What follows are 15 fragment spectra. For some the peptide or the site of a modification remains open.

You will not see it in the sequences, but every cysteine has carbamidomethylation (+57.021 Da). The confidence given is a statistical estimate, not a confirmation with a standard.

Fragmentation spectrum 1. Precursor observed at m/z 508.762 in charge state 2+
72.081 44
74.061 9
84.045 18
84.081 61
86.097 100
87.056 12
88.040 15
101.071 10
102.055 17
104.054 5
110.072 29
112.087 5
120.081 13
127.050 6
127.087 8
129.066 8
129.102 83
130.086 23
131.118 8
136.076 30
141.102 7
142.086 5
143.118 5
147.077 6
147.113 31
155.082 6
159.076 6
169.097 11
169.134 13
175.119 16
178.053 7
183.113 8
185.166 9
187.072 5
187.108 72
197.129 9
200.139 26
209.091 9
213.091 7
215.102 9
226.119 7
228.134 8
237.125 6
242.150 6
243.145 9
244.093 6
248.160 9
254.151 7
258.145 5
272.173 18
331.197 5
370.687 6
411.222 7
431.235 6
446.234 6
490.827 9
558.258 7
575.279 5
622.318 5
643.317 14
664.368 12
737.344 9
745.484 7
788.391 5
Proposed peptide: NLNVEGAGNK at M+1, possible
Measured neutral mass: 1015.509 Da (M+1 peak)
Peaks accounted for: immonium V at 72.081 | immonium E-H2O at 84.045 | immonium K-NH3 at 84.081 | immonium L/I at 86.097 | a1 at 87.056 | immonium E at 102.055 | y1-H2O at 129.102 | y1-NH3 at 130.086 | y1 at 147.113 | a2 at 200.139 | b2 at 228.134 | y2-H2O at 243.145 | y5 at 446.234 | y6-NH3 at 558.258 | y6 at 575.279 | y8 at 788.391

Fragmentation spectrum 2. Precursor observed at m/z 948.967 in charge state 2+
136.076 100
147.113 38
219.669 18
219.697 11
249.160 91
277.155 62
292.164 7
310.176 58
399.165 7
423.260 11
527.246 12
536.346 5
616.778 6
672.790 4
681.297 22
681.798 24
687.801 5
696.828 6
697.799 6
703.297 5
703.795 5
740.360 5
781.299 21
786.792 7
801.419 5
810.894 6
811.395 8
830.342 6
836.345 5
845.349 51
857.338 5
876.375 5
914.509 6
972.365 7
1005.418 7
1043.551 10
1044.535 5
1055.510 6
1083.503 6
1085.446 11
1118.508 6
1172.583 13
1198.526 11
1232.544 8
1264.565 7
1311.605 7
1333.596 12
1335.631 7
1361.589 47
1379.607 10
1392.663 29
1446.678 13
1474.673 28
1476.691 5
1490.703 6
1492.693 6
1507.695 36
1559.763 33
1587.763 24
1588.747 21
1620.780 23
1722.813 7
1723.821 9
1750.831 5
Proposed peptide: YLIDGYEEINELLYK with a sodium ion in place of a proton (+21.982 Da); the site is not settled, probable
Organism: Plasmodium falciparum | Measured neutral mass: 1895.919 Da
Peaks accounted for: immonium Y at 136.076 | y1 at 147.113 | a2 at 249.160 | b2 at 277.155 | y2-H2O at 292.164 | y2 at 310.176 | y3 at 423.260 | y4 at 536.346 | y11²⁺ at 696.828 | y13²⁺ at 810.894 | y13²⁺ isotope at 811.395 | b8 at 1005.418 | y8 at 1043.551 | b9 at 1118.508 | y9 at 1172.583 | b10 at 1232.544 | a11 at 1333.596 | y10 at 1335.631 | b11 at 1361.589 | y11 at 1392.663 | a12 at 1446.678 | b12 at 1474.673 | y12 at 1507.695 | a13 at 1559.763 | b13 at 1587.763 | y13 at 1620.780 | b14 at 1750.831

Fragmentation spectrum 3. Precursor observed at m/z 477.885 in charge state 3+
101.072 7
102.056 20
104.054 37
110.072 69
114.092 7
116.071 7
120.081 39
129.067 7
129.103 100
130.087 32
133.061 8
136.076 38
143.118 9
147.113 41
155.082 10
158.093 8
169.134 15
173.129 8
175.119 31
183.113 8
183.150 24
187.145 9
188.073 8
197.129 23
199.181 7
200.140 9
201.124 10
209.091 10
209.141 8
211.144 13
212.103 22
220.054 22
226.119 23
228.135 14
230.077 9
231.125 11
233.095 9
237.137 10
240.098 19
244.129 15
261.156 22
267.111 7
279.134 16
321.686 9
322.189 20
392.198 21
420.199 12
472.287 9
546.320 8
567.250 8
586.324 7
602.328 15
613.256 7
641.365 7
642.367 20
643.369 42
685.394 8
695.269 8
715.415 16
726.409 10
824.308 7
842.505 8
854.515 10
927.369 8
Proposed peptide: N(+0.98)GKHEMDNIMNK, probable
Explained intensity: 36% | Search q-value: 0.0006 | Organism: Plasmodium falciparum | Measured neutral mass: 1430.633 Da | Residues whose order the peaks leave open: N1-E5, M6-N8
Peaks accounted for: immonium E at 102.056 | immonium M at 104.054 | immonium H at 110.072 | y1-H2O at 129.103 | y1-NH3 at 130.087 | y1 at 147.113 | y2-NH3 at 244.129 | y2 at 261.156 | y3 at 392.198 | b4-H2O at 420.199 | b5 at 567.250 | b8 at 927.369

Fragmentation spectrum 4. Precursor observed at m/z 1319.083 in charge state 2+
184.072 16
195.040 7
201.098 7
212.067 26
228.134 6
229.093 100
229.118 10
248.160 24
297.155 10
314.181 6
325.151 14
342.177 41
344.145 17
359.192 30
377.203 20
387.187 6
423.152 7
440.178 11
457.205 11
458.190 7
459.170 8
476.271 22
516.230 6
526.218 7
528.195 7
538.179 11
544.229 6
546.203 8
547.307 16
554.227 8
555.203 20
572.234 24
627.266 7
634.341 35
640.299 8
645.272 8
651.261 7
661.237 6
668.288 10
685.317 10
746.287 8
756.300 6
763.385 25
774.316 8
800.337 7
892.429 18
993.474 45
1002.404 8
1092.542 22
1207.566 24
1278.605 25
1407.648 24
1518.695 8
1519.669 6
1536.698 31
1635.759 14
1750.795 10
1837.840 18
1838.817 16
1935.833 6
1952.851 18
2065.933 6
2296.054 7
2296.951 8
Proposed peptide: no confident match
Measured neutral mass: 2636.151 Da

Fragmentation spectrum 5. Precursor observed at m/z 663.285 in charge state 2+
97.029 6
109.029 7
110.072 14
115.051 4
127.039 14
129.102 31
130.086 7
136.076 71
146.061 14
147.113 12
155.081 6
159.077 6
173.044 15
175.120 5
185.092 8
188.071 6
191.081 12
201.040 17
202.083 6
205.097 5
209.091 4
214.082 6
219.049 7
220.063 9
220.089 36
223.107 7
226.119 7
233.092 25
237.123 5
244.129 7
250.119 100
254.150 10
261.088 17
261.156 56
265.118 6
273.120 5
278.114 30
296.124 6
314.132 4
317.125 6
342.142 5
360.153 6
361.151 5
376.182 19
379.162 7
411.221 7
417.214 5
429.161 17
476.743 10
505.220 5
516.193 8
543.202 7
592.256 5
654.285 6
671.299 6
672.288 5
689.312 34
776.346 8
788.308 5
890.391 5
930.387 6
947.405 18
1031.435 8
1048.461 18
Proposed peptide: NYTGNSPSEN(+0.98)NK, probable
Explained intensity: 65% | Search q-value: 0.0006 | Organism: Plasmodium falciparum | Measured neutral mass: 1324.555 Da | Residues whose order the peaks leave open: N1-Y2
Peaks accounted for: y1-H2O at 129.102 | y1-NH3 at 130.086 | immonium Y at 136.076 | y1 at 147.113 | internal TG at 159.077 | internal SP at 185.092 | internal NS at 202.083 | internal YT-CO at 237.123 | y2-NH3 at 244.129 | a2 at 250.119 | b2-NH3 at 261.088 | y2 at 261.156 | internal YT at 265.118 | internal TGN at 273.120 | b2 at 278.114 | internal TGNS at 360.153 | b3-H2O at 361.151 | y3 at 376.182 | b3 at 379.162 | internal PSEN(+0.98) at 429.161 | y4 at 505.220 | internal PSEN(+0.98)N at 543.202 | y5 at 592.256 | prec-H2O²⁺ at 654.285 | y6-H2O at 671.299 | y6-NH3 at 672.288 | y6 at 689.312 | y7 at 776.346 | y8 at 890.391 | y9-NH3 at 930.387 | y9 at 947.405 | y10-NH3 at 1031.435 | y10 at 1048.461

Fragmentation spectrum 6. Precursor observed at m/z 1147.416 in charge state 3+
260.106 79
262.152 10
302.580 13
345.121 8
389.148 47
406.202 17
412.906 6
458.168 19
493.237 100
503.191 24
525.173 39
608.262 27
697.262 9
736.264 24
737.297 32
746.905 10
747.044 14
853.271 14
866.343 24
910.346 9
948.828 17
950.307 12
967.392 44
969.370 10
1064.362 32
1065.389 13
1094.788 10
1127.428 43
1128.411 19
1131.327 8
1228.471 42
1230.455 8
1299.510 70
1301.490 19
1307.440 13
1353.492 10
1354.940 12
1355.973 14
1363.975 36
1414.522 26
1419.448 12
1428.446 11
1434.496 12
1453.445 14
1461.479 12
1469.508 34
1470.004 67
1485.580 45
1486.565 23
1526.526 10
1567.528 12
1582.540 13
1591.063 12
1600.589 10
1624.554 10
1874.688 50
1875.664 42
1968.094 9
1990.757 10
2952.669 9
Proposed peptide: CVENPDPTCNENNGGCDADATCTEEDSGSSR with a sodium ion in place of a proton (+21.982 Da) (unlocalised), probable
Organism: Plasmodium falciparum | Measured neutral mass: 3439.226 Da
Peaks accounted for: b2 at 260.106 | y2 at 262.152 | b3 at 389.148 | y4 at 406.202 | y5 at 493.237 | b4 at 503.191 | y6 at 608.262 | y7 at 737.297 | y8 at 866.343 | y9 at 967.392 | y10 at 1127.428 | y11 at 1228.471 | y12 at 1299.510 | y13 at 1414.522 | b12-H2O at 1434.496 | y27²⁺ at 1469.508 | y27²⁺ isotope at 1470.004 | y14 at 1485.580 | y28²⁺ at 1526.526 | y29-NH3²⁺ at 1582.540 | y29²⁺ at 1591.063 | y15 at 1600.589 | y18 at 1874.688

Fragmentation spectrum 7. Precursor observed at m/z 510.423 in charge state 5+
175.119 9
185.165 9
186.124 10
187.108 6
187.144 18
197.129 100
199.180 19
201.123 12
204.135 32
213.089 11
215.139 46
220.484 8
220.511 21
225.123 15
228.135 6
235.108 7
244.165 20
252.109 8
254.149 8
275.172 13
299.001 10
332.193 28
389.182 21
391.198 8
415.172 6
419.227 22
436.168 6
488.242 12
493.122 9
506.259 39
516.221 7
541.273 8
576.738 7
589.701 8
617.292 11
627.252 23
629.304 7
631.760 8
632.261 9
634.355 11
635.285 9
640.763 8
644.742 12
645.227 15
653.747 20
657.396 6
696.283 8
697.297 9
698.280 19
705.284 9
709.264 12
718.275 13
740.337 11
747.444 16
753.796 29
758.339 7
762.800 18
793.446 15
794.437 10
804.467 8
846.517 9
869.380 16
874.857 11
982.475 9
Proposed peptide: EIETYHNLLEGGQEDFESSGAGK with a potassium ion in place of a proton (+37.956 Da); the site is not settled, possible
Measured neutral mass: 2547.079 Da
Peaks accounted for: y2-H2O at 186.124 | y2-NH3 at 187.108 | y2 at 204.135 | a2 at 215.139 | b2-H2O at 225.123 | y3 at 275.172 | y4 at 332.193 | internal YHN at 415.172 | y5 at 419.227 | y6-H2O at 488.242 | y6 at 506.259 | internal TYHN at 516.221 | y7-H2O at 617.292 | y13-H2O²⁺ at 644.742 | y13²⁺ at 653.747 | y14-H2O²⁺ at 709.264 | y14²⁺ at 718.275 | b7-H2O at 869.380 | b15-H2O²⁺ at 874.857 | b8-H2O at 982.475

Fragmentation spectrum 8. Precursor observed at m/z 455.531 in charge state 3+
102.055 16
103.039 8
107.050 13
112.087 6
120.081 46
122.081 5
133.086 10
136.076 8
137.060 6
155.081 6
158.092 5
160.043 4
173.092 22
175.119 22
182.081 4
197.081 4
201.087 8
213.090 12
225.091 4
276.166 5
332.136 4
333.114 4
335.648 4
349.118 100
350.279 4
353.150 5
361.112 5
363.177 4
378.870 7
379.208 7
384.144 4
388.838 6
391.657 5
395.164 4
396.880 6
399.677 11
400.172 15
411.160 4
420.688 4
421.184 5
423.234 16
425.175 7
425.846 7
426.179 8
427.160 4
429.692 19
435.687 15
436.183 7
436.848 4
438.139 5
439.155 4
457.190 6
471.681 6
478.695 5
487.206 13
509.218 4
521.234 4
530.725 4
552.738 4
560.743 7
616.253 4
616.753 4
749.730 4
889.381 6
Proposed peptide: AEFDIVNDFTR with a calcium ion in place of two protons (+37.947 Da) (unlocalised), likely
Measured neutral mass: 1363.571 Da
Peaks accounted for: immonium E at 102.055 | immonium R-NH3 at 112.087 | immonium F at 120.081 | y1-NH3 at 158.092 | a2 at 173.092 | y1 at 175.119 | b2 at 201.087 | y2 at 276.166 | y9³⁺ at 388.838 | y6²⁺ at 395.164 | y3 at 423.234 | y8²⁺ at 509.218

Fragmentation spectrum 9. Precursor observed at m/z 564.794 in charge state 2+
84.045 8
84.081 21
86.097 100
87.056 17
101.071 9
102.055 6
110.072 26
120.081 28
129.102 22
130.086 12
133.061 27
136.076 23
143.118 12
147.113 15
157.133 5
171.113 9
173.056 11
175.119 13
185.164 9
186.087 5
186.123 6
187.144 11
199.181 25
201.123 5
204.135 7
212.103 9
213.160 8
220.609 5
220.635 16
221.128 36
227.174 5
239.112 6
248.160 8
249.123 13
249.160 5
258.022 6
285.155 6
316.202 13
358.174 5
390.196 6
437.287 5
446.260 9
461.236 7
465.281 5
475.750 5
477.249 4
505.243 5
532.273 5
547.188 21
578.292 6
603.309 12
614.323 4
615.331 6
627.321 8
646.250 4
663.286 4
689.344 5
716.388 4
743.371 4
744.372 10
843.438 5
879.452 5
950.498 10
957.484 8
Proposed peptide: TFYLAAAGEGK at M+1, confident
Explained intensity: 47% | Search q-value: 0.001 | Organism: Plasmodium falciparum | Measured neutral mass: 1127.573 Da (M+1 peak) | Residues whose order the peaks leave open: T1-F2, G8-E9
Peaks accounted for: immonium E-H2O at 84.045 | immonium K-NH3 at 84.081 | immonium L/I at 86.097 | immonium E at 102.055 | immonium F at 120.081 | y1-H2O at 129.102 | y1-NH3 at 130.086 | immonium Y at 136.076 | y1 at 147.113 | y2-H2O at 186.123 | y2 at 204.135 | a2 at 221.128 | b2 at 249.123 | y4 at 390.196 | y5 at 461.236 | y10-NH3²⁺ at 505.243 | y6 at 532.273 | b5-H2O at 578.292 | y7 at 603.309 | y8 at 716.388 | y9 at 879.452

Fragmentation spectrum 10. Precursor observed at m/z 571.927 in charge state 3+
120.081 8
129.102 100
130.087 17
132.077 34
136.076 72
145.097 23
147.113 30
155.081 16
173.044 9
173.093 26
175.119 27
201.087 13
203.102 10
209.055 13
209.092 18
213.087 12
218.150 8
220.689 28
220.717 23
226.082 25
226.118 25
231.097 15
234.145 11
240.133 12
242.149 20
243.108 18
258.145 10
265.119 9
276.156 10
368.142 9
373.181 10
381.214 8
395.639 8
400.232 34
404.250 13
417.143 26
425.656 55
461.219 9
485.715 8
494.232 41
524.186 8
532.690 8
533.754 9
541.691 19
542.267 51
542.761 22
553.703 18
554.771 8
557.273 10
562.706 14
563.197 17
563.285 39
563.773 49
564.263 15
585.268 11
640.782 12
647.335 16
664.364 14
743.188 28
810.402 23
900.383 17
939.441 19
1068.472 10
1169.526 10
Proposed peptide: NQTAETEEYNEKEK at M+1, confident
Explained intensity: 30% | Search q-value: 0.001 | Organism: Plasmodium falciparum | Measured neutral mass: 1712.759 Da (M+1 peak) | Residues whose order the peaks leave open: N1-Q2, T3-E5, T6-E7, N10-E11
Peaks accounted for: y1-H2O at 129.102 | y1-NH3 at 130.087 | immonium Y at 136.076 | y1 at 147.113 | b2-NH3 at 226.082 | b2 at 243.108 | y2-H2O at 258.145 | y2 at 276.156 | y3 at 404.250 | y7-H2O²⁺ at 461.219 | y9²⁺ at 585.268 | y10-H2O²⁺ at 640.782 | y5 at 647.335 | y6 at 810.402 | y7 at 939.441 | y9 at 1169.526

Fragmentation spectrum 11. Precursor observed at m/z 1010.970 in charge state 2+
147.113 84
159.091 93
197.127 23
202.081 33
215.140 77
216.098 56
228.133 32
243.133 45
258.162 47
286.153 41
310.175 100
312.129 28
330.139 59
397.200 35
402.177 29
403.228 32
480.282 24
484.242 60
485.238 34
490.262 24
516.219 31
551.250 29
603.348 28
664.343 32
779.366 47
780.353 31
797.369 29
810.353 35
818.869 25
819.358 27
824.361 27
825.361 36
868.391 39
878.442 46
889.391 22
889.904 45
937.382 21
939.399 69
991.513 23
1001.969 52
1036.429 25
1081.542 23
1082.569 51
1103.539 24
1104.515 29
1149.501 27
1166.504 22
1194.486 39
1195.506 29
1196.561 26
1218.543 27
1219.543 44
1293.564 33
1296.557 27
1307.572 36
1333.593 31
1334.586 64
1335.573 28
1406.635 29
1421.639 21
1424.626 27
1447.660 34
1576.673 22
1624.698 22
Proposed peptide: ELTTEIDNNIEQISSYK plus an aluminium ion in place of three protons (+23.958 Da), site not determined, probable
Organism: Homo sapiens | Measured neutral mass: 2019.925 Da
Peaks accounted for: y1 at 147.113 | a2 at 215.140 | b2 at 243.133 | y2 at 310.175 | y4 at 484.242 | y13-NH3²⁺ at 780.353 | y15²⁺ at 889.904 | prec-H2O²⁺ at 1001.969 | y10 at 1219.543 | b11 at 1296.557 | y11 at 1334.586 | b12 at 1424.626 | y12 at 1447.660 | b14 at 1624.698

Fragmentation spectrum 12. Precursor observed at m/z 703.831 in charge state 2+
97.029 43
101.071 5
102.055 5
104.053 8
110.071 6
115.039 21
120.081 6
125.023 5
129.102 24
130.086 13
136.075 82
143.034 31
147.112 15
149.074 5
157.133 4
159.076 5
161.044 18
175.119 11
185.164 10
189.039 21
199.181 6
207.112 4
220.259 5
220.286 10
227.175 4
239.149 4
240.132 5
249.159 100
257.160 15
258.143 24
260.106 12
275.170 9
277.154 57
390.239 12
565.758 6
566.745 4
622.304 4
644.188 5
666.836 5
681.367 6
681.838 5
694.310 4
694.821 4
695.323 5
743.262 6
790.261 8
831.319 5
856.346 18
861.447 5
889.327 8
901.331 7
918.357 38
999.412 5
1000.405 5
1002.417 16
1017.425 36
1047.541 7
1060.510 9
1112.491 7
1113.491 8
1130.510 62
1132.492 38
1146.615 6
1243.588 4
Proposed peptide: YILVSNSSMDQK plus a sodium ion in place of a proton (+21.982 Da), site not determined, probable
Organism: Plasmodium falciparum | Measured neutral mass: 1405.647 Da
Peaks accounted for: immonium Q at 101.071 | immonium M at 104.053 | y1-H2O at 129.102 | y1-NH3 at 130.086 | immonium Y at 136.075 | y1 at 147.112 | internal IL-CO at 199.181 | internal IL at 227.175 | a2 at 249.159 | y2-H2O at 257.160 | y2-NH3 at 258.143 | y2 at 275.170 | b2 at 277.154 | b3 at 390.239 | y10²⁺ at 565.758 | y11²⁺ at 622.304 | prec-H2O²⁺ at 694.821 | prec-NH3²⁺ at 695.323 | y7 at 831.319 | y8-NH3 at 901.331 | y8 at 918.357 | y9-H2O at 999.412 | y9-NH3 at 1000.405 | y9 at 1017.425 | y10-H2O at 1112.491 | y10-NH3 at 1113.491 | y10 at 1130.510 | b10 at 1132.492 | y11 at 1243.588

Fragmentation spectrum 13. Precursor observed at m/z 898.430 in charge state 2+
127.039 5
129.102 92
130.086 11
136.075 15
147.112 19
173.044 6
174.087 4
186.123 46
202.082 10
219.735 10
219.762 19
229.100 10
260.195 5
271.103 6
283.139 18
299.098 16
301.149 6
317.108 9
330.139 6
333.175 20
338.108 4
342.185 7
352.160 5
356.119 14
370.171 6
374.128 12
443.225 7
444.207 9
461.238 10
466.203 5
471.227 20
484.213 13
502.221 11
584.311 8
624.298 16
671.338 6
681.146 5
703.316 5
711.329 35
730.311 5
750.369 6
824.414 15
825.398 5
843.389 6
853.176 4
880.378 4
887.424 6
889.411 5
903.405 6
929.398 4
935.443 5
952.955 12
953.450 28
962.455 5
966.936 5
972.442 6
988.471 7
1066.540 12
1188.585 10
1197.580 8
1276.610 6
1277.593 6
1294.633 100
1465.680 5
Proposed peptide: no peptide assigned
Measured neutral mass: 1794.845 Da

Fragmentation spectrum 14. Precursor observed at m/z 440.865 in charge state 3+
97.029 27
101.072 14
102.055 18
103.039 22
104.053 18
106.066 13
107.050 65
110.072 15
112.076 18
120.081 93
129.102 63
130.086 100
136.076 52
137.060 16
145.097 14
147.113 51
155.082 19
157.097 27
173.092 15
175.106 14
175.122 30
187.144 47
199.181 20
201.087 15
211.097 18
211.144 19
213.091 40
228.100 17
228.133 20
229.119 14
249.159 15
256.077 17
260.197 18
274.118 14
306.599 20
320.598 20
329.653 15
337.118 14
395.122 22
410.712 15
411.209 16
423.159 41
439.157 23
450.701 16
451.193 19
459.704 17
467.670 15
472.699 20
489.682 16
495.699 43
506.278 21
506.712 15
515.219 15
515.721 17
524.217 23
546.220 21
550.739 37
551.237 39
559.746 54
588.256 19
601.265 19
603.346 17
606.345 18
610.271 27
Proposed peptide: TTAENEFVMLK, carrying a calcium ion in place of two protons (+37.947 Da) at an undetermined site, probable
Organism: Homo sapiens | Measured neutral mass: 1319.573 Da
Peaks accounted for: immonium E at 102.055 | immonium M at 104.053 | immonium F at 120.081 | y1-H2O at 129.102 | y1-NH3 at 130.086 | y1 at 147.113 | a2 at 175.106 | y2 at 260.197 | y7-H2O²⁺ at 450.701 | y7-NH3²⁺ at 451.193 | y7²⁺ at 459.704 | y8-H2O²⁺ at 515.219 | y8-H2O²⁺ isotope at 515.721 | y9-H2O²⁺ at 550.739 | y9-NH3²⁺ at 551.237 | y9²⁺ at 559.746 | y10-H2O²⁺ at 601.265 | y10²⁺ at 610.271

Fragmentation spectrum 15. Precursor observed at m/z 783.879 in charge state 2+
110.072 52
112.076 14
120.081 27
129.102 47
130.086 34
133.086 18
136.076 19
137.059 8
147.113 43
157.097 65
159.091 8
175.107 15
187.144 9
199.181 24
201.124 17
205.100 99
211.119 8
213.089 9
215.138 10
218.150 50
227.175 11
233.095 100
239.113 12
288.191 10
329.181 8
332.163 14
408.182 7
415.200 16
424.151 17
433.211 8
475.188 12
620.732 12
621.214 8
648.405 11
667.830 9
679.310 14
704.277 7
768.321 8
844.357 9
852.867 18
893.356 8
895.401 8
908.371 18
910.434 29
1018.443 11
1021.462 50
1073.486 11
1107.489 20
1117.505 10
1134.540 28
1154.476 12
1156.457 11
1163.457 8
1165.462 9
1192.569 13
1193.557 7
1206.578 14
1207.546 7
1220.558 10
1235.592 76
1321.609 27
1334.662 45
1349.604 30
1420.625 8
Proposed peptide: TMVTIINDYFEAK, carrying a sodium ion in place of a proton (+21.982 Da) at an undetermined site, probable
Organism: Plasmodium falciparum | Measured neutral mass: 1565.743 Da
Peaks accounted for: immonium F at 120.081 | y1-H2O at 129.102 | y1-NH3 at 130.086 | immonium Y at 136.076 | y1 at 147.113 | internal TI-CO at 187.144 | internal II-CO at 199.181 | y2-NH3 at 201.124 | a2 at 205.100 | internal TI at 215.138 | y2 at 218.150 | internal II at 227.175 | b2 at 233.095 | y3-H2O at 329.181 | b3 at 332.163 | b4-H2O at 415.200 | b4 at 433.211 | y11²⁺ at 667.830 | y7 at 908.371 | b8 at 910.434 | y8 at 1021.462 | b9 at 1073.486 | y9-NH3 at 1117.505 | y9 at 1134.540 | a10 at 1192.569 | b10 at 1220.558 | y10 at 1235.592 | a11 at 1321.609 | y11 at 1334.662 | b11 at 1349.604 | b12 at 1420.625

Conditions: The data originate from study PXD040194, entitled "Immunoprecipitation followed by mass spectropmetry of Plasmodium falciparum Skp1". Source organism: Plasmodium falciparum 3D7. The study characterises Cullin-RING E3 ubiquitin ligases of the malaria parasite Plasmodium falciparum. Protein cleavage by trypsin. Instrument: Q Exactive HF; fragmentation: HCD.